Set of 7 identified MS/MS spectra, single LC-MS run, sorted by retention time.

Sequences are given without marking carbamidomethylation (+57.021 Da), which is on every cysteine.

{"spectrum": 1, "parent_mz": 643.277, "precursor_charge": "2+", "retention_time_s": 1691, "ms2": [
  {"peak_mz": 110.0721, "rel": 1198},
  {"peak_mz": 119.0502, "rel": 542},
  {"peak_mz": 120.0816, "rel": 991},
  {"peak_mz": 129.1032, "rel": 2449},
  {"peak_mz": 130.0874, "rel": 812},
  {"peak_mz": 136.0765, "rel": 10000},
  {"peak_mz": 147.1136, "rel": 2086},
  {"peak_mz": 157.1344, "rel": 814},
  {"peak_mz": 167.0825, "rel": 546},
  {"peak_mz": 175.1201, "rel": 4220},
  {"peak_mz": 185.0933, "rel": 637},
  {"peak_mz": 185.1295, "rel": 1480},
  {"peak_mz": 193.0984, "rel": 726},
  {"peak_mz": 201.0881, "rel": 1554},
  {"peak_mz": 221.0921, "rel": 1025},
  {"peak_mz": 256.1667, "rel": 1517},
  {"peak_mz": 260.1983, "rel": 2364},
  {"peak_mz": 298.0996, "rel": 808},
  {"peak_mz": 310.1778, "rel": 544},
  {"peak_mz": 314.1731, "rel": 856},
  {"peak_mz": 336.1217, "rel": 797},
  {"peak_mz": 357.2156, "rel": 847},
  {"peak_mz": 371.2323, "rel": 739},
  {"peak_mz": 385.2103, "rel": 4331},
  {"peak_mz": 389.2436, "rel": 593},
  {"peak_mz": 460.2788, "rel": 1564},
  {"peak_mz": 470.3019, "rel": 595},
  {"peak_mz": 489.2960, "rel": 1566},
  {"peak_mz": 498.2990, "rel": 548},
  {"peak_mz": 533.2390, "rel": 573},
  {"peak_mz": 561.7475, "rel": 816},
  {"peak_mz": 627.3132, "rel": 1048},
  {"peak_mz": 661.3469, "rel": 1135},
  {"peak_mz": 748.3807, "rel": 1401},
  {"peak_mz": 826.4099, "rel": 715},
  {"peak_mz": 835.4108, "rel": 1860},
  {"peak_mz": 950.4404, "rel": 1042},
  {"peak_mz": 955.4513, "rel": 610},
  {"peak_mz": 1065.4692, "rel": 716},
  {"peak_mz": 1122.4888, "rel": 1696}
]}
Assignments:
imm Y 136.0765
y1 175.1201
y7 835.4108
y10 1122.4888
y3 489.2960
y6 748.3807
y5 661.3469
y8 950.4404
b2 221.0921
y10^2 561.7475
b3 336.1217
a2 193.0984
y9 1065.4692
y9^2 533.2390
Match: YGDDSSGDWKR (99%)
Calculated mass: 1284.5371 Da; Bonds covered: 8 of 10; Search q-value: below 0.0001; Taxon: Candida albicans

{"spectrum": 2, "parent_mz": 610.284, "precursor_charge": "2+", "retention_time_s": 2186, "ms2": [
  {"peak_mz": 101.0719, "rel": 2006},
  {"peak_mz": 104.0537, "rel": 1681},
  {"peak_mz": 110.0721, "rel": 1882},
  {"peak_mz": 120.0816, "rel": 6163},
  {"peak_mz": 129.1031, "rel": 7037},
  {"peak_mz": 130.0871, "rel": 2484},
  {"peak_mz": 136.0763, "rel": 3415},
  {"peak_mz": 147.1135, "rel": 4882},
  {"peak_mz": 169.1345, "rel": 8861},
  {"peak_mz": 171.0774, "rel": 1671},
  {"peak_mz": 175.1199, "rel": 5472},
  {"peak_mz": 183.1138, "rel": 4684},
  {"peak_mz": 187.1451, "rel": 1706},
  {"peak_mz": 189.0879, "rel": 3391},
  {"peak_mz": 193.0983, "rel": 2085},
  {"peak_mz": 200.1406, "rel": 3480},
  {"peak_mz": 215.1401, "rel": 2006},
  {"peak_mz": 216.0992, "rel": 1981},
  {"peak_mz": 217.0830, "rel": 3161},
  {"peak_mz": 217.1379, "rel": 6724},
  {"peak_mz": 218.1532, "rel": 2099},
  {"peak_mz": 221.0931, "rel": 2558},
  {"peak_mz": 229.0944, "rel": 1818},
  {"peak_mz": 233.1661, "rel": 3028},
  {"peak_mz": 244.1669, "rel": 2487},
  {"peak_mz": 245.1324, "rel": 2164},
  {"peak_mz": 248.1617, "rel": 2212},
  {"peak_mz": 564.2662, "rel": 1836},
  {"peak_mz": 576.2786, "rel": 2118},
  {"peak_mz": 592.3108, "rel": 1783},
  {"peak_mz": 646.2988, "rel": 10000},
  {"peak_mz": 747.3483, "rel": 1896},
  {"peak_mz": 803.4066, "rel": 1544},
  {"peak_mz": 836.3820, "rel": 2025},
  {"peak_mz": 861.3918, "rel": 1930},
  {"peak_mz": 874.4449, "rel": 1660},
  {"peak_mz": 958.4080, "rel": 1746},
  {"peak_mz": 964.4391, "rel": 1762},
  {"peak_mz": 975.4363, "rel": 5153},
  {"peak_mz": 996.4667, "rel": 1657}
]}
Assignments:
y5 646.2988
a2 217.1379
y1 175.1199
y8 975.4363
b2 245.1324
imm Q 101.0719
y7 861.3918
y6 747.3483
y8-17 958.4080
imm M 104.0537
Match: LMNNTPMQDR (99%)
Calculated mass: 1218.5485 Da; Bonds covered: 5 of 9; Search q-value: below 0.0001; Taxon: Candida albicans

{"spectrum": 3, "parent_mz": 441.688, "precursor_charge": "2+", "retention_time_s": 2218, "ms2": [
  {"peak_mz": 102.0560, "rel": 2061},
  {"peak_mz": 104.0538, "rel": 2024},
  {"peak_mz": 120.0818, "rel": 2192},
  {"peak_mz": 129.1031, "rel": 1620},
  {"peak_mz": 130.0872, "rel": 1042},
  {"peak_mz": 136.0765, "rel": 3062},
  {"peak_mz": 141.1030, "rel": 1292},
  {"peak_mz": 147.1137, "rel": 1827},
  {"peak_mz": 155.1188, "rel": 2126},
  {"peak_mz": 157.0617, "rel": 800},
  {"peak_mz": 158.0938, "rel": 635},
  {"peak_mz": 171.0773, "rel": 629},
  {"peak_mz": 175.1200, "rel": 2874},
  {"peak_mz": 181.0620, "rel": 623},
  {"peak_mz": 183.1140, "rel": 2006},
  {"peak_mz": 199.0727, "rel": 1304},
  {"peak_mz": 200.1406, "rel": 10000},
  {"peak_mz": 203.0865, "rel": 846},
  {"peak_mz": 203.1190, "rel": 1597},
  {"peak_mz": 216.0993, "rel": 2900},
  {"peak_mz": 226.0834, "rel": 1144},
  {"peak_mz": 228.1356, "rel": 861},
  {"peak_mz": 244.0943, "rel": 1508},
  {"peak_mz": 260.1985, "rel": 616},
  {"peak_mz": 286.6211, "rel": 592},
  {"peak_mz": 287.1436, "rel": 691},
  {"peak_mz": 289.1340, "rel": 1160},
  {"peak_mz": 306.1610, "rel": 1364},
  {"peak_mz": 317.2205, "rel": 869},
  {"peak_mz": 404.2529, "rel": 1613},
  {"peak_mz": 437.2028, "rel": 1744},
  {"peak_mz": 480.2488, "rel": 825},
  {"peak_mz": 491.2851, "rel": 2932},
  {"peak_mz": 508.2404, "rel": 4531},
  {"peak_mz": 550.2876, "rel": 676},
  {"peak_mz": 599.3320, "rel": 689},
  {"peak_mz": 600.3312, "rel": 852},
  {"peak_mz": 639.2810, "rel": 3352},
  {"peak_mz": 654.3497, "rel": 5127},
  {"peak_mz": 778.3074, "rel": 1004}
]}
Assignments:
y4 508.2404
y5 639.2810
a2 216.0993
y1 175.1200
imm E 102.0560
imm M 104.0538
y3 437.2028
b2 244.0943
y2 306.1610
y2-17 289.1340
b2-18 226.0834
y1-17 158.0938
Match: NEMAMMR (99%)
Calculated mass: 881.3558 Da; Bonds covered: 5 of 6; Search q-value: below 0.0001; Taxon: Candida albicans

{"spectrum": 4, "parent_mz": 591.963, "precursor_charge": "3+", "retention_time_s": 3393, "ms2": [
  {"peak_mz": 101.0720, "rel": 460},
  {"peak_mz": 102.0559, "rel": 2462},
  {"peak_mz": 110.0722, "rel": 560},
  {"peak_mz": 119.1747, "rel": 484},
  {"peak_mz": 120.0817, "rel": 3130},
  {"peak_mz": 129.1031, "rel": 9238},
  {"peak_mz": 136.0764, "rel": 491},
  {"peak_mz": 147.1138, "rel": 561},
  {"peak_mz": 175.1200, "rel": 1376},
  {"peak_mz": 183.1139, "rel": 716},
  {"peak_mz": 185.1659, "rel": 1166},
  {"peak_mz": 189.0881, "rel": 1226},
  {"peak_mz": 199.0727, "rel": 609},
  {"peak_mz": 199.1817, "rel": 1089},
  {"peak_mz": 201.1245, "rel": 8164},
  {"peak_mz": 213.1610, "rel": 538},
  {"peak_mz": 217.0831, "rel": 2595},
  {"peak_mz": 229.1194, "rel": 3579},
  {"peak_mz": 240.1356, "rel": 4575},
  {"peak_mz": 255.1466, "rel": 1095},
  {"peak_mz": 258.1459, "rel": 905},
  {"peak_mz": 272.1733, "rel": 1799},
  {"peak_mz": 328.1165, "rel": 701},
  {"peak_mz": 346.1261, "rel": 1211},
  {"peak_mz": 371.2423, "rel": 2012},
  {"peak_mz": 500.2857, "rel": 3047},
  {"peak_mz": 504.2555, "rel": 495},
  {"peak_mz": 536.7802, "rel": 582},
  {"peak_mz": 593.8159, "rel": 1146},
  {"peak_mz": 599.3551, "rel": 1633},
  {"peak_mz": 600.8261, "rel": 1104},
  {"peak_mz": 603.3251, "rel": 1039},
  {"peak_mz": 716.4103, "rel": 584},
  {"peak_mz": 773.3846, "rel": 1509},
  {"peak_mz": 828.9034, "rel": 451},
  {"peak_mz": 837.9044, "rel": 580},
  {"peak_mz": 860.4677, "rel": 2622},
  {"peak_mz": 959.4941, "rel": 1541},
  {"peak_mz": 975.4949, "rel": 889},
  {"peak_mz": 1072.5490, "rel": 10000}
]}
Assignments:
y10 1072.5490
a2 201.1245
int(EK-18) 240.1356
b2 229.1194
imm F 120.0817
y4 500.2857
y8 860.4677
int(ES) 217.0831
imm E 102.0559
y3 371.2423
y2 272.1733
y5 599.3551
y14^2 773.3846
y1 175.1200
int(ES-28) 189.0881
int(ESE) 346.1261
y11^2 600.8261
y2-17 255.1466
int(EK) 258.1459
y9 975.4949
int(ESE-18) 328.1165
int(ES-18) 199.0727
y10^2 536.7802
y15^2 837.9044
y15-18^2 828.9034
Match: VESEEKPDGGFVEVPR (99%)
Calculated mass: 1772.8581 Da; Bonds covered: 11 of 15; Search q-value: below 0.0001; Taxon: Candida albicans

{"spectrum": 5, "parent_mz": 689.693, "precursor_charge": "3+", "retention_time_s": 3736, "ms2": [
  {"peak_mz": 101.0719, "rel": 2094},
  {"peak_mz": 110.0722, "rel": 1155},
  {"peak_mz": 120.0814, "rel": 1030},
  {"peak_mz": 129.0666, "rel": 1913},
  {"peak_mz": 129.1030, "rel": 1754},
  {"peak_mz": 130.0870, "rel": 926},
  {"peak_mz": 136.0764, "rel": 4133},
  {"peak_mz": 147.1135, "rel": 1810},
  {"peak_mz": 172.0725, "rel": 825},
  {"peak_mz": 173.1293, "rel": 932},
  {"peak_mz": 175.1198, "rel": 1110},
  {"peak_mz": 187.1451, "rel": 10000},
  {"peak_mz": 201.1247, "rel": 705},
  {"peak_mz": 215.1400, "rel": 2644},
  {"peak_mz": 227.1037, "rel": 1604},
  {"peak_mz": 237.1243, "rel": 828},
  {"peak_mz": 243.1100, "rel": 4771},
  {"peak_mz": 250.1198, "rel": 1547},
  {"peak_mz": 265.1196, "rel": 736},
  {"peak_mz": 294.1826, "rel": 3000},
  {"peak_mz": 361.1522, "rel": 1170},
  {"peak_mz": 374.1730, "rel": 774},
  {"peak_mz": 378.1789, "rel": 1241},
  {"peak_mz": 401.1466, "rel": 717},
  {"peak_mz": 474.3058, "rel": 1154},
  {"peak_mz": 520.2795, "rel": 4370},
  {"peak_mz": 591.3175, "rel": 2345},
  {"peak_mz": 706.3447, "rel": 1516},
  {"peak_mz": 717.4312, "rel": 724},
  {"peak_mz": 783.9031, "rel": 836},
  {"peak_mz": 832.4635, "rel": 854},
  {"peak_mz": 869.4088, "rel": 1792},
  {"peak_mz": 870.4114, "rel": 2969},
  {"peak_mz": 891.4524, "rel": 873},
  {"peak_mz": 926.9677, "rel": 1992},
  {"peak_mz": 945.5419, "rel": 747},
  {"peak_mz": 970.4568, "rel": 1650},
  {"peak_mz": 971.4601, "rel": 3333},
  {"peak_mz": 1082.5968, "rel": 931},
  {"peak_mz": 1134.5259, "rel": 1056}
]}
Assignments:
a2 187.1451
imm Y 136.0764
b2 215.1400
imm Q 101.0719
y16^2 926.9677
imm H 110.0722
y4 474.3058
y1 175.1198
y9 1082.5968
y15^2 891.4524
y7 832.4635
y13^2 783.9031
y8 945.5419
y6 717.4312
Match: TIASQTYGYHIDKDSVIR (99%)
Calculated mass: 2066.0433 Da; Bonds covered: 9 of 17; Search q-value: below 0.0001
Likely co-fragmented peptide: AGNYTYDAPEFK (2+), giving b2 129.0666, y1 147.1135, b3 243.1100, y2 294.1826, y4 520.2795, y5 591.3175, y6 706.3447, y7 869.4088, y8 970.4568

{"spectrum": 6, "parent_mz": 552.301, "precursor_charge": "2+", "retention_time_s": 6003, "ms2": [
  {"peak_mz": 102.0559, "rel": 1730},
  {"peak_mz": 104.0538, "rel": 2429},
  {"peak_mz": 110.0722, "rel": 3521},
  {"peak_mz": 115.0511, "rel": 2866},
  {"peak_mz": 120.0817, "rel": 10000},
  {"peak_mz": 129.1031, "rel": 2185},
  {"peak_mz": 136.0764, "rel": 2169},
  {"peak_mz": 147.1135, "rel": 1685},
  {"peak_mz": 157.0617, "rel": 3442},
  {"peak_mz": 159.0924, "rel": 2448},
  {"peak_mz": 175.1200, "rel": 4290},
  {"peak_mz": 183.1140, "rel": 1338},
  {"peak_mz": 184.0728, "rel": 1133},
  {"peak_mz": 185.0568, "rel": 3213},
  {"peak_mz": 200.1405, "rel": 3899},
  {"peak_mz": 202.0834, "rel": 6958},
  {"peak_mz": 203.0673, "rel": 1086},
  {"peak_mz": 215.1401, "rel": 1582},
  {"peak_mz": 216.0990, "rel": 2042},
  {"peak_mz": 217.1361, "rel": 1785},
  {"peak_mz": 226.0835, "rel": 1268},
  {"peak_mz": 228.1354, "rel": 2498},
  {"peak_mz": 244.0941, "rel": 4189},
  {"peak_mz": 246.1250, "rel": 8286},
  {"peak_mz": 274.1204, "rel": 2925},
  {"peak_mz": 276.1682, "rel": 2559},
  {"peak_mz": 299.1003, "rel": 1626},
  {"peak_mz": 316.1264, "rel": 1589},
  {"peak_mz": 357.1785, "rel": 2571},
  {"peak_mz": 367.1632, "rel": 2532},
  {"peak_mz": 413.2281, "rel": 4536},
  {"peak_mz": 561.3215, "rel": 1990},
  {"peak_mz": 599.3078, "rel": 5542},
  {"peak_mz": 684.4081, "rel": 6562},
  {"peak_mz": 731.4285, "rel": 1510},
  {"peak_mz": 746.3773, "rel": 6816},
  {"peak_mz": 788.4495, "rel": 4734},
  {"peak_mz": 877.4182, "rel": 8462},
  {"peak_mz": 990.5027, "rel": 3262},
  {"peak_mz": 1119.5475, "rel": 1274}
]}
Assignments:
y8 788.4495
y1 175.1200
b2-18 185.0568
imm M 104.0538
y5 561.3215
y7 731.4285
b2 203.0673
Match: DSLGGLAMAIR (90%)
Calculated mass: 1102.5805 Da; Bonds covered: 5 of 10; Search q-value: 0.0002; Taxon: Candida albicans

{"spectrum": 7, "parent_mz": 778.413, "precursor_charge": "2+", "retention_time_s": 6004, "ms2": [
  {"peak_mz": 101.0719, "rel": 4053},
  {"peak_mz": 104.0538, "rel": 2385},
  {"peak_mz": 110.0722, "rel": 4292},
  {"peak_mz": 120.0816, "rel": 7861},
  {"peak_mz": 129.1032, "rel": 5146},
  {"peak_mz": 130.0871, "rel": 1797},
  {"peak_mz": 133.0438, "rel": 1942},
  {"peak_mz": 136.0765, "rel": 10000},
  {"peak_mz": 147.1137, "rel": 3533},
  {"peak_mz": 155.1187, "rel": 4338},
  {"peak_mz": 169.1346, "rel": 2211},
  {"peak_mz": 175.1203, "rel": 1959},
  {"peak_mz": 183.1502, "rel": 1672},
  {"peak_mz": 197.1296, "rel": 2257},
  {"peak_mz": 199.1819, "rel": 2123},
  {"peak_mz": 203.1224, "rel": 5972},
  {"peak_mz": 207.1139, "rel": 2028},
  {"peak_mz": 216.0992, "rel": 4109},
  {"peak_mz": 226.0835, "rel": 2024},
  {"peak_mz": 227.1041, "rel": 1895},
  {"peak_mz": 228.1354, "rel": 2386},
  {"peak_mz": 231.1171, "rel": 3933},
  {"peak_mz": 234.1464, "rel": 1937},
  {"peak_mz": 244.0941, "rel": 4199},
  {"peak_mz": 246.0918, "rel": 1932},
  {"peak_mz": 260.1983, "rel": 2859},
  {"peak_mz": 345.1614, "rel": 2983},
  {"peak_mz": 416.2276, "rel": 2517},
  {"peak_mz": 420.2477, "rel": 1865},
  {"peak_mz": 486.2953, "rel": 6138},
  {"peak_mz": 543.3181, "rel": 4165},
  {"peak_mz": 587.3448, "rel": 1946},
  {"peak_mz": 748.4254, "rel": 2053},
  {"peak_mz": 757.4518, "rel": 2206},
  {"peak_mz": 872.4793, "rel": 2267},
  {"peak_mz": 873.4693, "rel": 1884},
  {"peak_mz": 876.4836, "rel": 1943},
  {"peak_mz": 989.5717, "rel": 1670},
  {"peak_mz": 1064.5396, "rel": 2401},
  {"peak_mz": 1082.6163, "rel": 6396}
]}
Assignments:
y10 1082.6163
y4 486.2953
a2 203.1224
y1-18 129.1032
b2 231.1171
y1 147.1137
b3 345.1614
y2 260.1983
imm M 104.0538
y8 872.4793
y7 757.4518
y5 587.3448
y1-17 130.0871
Match: VMNEPLDGLTPEIK (99%)
Calculated mass: 1554.7963 Da; Bonds covered: 9 of 13; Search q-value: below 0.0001

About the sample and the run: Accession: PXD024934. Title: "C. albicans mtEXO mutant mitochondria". The sample was obtained from Candida albicans. The sample: material: isolated mitochondria; extract: FASP trypsin digest. Proteins were proteolysed with trypsin. Spectra were acquired by HCD fragmentation; the instrument was LTQ Orbitrap Elite.